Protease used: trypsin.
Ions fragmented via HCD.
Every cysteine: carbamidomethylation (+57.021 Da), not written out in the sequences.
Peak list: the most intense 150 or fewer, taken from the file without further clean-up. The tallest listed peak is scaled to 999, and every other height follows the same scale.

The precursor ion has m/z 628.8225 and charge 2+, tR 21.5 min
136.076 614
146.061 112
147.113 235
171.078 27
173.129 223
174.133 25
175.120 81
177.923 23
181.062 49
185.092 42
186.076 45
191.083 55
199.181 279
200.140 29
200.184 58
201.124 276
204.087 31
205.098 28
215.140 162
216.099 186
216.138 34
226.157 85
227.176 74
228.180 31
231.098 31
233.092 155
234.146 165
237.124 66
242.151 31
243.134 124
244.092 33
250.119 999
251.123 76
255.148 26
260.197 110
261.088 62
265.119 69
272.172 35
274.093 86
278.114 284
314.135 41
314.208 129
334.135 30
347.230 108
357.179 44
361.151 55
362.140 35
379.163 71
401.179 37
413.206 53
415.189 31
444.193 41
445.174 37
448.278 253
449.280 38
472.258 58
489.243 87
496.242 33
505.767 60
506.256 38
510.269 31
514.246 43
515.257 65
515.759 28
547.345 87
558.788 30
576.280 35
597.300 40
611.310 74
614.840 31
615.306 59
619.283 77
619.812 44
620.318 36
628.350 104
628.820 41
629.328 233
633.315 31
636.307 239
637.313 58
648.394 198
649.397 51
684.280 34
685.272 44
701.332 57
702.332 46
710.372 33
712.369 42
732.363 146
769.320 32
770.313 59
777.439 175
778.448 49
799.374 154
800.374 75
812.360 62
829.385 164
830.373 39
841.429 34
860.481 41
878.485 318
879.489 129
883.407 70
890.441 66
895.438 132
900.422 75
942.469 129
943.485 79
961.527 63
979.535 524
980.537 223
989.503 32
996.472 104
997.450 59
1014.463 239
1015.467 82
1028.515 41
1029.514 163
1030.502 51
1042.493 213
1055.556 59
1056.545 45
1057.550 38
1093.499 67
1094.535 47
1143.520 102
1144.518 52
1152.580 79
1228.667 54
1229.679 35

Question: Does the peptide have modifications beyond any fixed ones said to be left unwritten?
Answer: No modification to report.

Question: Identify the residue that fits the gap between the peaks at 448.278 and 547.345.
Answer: gap=99.067; residue=valine (V); residue mass=99.068

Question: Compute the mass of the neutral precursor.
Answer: Mass (neutral) 1255.630 Da, computed as (m/z − 1.00728) × 2.

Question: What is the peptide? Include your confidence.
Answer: NYTTETVTLSK (0.99)

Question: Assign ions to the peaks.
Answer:
mz,ion
136.08,immonium Y
147.11,y1
215.14,int TL
216.14,y2-H2O
231.10,int TE
234.15,y2
237.12,int YT-CO
250.12,a2
251.12,a2 isotope
261.09,b2-NH3
265.12,int YT
278.11,b2
347.23,y3
361.15,b3-H2O
379.16,b3
448.28,y4
449.28,y4 isotope
547.35,y5
619.81,p-H2O 2+
620.32,p-H2O 2+ isotope
628.82,p 2+
648.39,y6
649.40,y6 isotope
777.44,y7
778.45,y7 isotope
860.48,y8-H2O
878.49,y8
879.49,y8 isotope
961.53,y9-H2O
979.54,y9
980.54,y9 isotope
1093.50,b10-NH3
Apparently also in the isolation window: SILIQDNNNPK [z=2] - b2 201.12, b3 314.21, y7 829.39, y8 942.47, y9 1055.56